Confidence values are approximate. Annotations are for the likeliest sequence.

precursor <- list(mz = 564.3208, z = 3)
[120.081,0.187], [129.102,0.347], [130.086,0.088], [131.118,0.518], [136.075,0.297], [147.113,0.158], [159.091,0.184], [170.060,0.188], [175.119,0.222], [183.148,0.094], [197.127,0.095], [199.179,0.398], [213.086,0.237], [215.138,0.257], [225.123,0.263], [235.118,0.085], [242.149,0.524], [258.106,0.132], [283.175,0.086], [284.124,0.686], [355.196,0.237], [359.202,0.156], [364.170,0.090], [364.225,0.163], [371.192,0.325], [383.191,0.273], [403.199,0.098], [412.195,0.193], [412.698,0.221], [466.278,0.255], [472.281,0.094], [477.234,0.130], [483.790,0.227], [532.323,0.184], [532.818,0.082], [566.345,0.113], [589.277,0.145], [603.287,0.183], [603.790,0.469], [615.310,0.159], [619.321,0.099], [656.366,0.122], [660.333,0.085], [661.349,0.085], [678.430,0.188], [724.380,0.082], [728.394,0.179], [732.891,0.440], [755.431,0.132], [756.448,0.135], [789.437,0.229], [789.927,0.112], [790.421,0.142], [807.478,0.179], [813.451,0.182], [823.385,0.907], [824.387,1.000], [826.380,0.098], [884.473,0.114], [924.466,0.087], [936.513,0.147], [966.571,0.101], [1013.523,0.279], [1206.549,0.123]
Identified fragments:
147.113  y1 +K
466.278  y3 +YR
283.175  y4²⁺ +V
678.430  y5 +I
807.478  y6 +E
936.513  y7 +E
732.891  y12²⁺
789.437  y13²⁺ +I
656.366  b6
755.431  b7 +V
884.473  b8 +E
1013.523  b9 +E
129.102  y1-H2O
130.086  y1-NH3
724.380  y12-NH3²⁺
199.179  a2
532.323  internal IVYR
136.075  Y immonium
Putative peptide: LIGRDTVEEIVYRK
ID confidence: high
Theoretical neutral mass: 1689.9414 Da
Mass error: -0.5 ppm
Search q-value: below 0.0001
Protein: Chromodomain-helicase-DNA-binding protein 1-like (CHD1L, Q86WJ1)
Protein positions: 469-482
Organism: Homo sapiens
Measured neutral mass: 1689.941 Da
Stretches of unproven order: G3-T6, Y12-R13

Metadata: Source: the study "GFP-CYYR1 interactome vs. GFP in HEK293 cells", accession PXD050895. The biological source of the sample is Homo sapiens. Sample conditions: strain: HEK293; material: cell lysate; extract: GFP-Trap affinity pull-down. Proteins were cut into peptides with trypsin. Acquisition: HCD on Q Exactive HF-X.